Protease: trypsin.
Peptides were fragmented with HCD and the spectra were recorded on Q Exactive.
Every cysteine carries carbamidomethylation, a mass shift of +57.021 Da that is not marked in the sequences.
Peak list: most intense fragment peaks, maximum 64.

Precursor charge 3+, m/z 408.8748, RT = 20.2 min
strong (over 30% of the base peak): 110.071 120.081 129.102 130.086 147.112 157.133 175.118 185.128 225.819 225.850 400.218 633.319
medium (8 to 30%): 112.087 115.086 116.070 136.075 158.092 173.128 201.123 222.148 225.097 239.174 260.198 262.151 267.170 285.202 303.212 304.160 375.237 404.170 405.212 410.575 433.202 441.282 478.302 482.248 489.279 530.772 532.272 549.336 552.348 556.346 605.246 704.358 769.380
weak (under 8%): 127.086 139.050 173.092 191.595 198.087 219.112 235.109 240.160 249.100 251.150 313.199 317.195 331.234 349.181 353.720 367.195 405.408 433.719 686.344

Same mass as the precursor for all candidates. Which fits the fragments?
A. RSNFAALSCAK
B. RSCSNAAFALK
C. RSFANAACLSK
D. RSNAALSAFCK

Choose B, RSCSNAAFALK.

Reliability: very high, 99%
Fragment assignments:
112.087 Imm-R-NH3
120.081 Imm-F
129.102 y1-H2O
130.086 y1-NH3
147.112 y1
260.198 y2
331.234 y3
404.170 b3
478.302 y4
549.336 y5
605.246 b5